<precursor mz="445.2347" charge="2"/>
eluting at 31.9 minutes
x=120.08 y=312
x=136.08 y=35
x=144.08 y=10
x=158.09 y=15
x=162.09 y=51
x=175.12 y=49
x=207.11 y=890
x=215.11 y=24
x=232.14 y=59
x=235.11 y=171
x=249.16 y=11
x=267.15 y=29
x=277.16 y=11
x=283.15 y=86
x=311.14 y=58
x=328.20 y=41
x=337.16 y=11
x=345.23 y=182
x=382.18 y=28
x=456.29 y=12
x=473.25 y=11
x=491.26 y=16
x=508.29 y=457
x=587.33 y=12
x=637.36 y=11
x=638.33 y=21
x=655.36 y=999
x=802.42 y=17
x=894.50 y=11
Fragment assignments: 120.08 -> Imm-F, 136.08 -> Imm-Y, 158.09 -> y1-NH3, 175.12 -> y1, 207.11 -> a2, 215.11 -> y2-NH3, 232.14 -> y2, 235.11 -> b2, 249.16 -> internal-YL-CO, 277.16 -> internal-YL, 283.15 -> internal-FY-CO, 311.14 -> internal-FY, 328.20 -> y3-NH3, 345.23 -> y3, 382.18 -> b3, 491.26 -> y4-NH3, 508.29 -> y4, 638.33 -> y5-NH3, 655.36 -> y5, 802.42 -> y6
Shortlist:
#1 SFFYLGR - confident
Mods: none
Error: +6.1 ppm
Cleavages seen: 6 of 6
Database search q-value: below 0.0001
Organism: Nitratidesulfovibrio vulgaris

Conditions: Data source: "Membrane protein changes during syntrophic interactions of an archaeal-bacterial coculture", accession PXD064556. Organisms in this study: Nitratidesulfovibrio vulgaris str. Hildenborough and Methanococcus maripaludis S2. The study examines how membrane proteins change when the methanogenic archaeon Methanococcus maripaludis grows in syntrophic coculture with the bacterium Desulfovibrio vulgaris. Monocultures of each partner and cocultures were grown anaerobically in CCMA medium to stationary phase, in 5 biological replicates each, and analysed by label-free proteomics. Recorded for this sample: material: whole cells; medium: CCMA medium, anaerobic, 37 °C; time: stationary phase. The peptides result from digestion with trypsin. The instrument in this experiment was Orbitrap Exploris 480; ions were fragmented by HCD.